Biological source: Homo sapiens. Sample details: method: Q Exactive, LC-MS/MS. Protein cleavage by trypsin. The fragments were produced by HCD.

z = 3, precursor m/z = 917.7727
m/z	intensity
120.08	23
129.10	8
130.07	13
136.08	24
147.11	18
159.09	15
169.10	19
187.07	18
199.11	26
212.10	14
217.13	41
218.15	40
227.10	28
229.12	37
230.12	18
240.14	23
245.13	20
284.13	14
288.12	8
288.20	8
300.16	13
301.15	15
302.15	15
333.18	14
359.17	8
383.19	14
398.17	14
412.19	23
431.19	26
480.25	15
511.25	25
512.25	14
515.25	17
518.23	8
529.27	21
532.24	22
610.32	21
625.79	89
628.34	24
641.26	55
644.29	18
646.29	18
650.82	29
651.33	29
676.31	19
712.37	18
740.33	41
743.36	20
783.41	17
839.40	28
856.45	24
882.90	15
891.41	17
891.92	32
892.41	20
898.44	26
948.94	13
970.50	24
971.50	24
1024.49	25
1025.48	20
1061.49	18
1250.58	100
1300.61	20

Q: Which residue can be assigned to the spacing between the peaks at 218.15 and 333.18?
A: Gap: 115.03 | Match: aspartate (D) | Residue mass: 115.03

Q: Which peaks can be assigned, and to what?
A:
ion	m/z
y1	147.11
y2	218.15
y3	333.18
y4	480.25
y9	1024.49
y11	1250.58
y11 2+	625.79
y12 2+	676.31
y16 2+	891.41
b2	229.12
b3	300.16
b5	529.27
b6	628.34
b8	856.45
b9	970.50
y1-H2O	129.10
y16-NH3 2+	882.90
b4-H2O	383.19
b5-H2O	511.25
b6-H2O	610.32
internal DA	187.07
internal TP	199.11
internal NP	212.10
internal PF-CO	217.13
internal PE	227.10
internal TQ	230.12
internal PF	245.13
internal PEG	284.13
internal DAT	288.12
internal ATQ	301.15
internal PFG	302.15
internal NPF	359.17
internal PFGE	431.19
internal PFGET	532.24
immonium F	120.08
b9 iso1	971.50

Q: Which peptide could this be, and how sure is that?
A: IDATQVEVNPFGETPEGQ(+0.98)VVC(+57.02)FDAK (firm)

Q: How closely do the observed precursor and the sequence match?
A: Computed m/z 917.7655, giving +7.9 ppm error.

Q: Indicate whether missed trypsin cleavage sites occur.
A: Missed sites: 0.

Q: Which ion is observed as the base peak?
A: m/z 1250.58 represents y11, namely the last 11 residues (PEGQVVCFDAK), charge 1+.